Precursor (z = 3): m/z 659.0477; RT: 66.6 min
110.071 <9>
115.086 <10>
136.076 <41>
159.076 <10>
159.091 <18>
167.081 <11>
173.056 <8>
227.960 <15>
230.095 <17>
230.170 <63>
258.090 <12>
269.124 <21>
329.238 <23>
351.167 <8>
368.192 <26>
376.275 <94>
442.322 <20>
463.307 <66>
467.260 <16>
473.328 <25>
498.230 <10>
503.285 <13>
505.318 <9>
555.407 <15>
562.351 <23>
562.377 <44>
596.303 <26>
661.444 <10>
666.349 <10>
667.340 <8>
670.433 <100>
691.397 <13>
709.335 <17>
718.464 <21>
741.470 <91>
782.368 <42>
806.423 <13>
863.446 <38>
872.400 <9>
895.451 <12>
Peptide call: (tmt)-VLLDAPC(cam)TGTGVVSK(tmt)
ID confidence: 99%
PTMs: a TMT 6/10/11-plex tag on the N-terminus, carbamidomethylation on C7 and a TMT 6/10/11-plex tag on K15 | Monoisotopic mass: 1974.1225 Da | Bonds covered: 10 of 14 | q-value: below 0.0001 | Protein: LD11307p (Dmel\CG8545, A1Z909) | Measured neutral mass: 1974.121 Da | Residues whose order the peaks leave open: P6-T10
Fragment assignments:
670.433 → b4
376.275 → y1
741.470 → b5
463.307 → y2
230.170 → cleaved tag
562.377 → y3
329.238 → b1
718.464 → y5
442.322 → b2
230.095 → int PC(cam)-CO
555.407 → b3
258.090 → int PC(cam)
159.076 → int TG
661.444 → y4

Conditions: This one is from Drosophila melanogaster. Sample conditions: material: embryos; time: 18-24 h after egg laying; extract: anti-HA immunoprecipitation; mixed conditions: BRWD3-HA IP and Oregon-R control IP, 3 replicates each. Protease used: trypsin. Spectra from Orbitrap Fusion, fragmentation method HCD.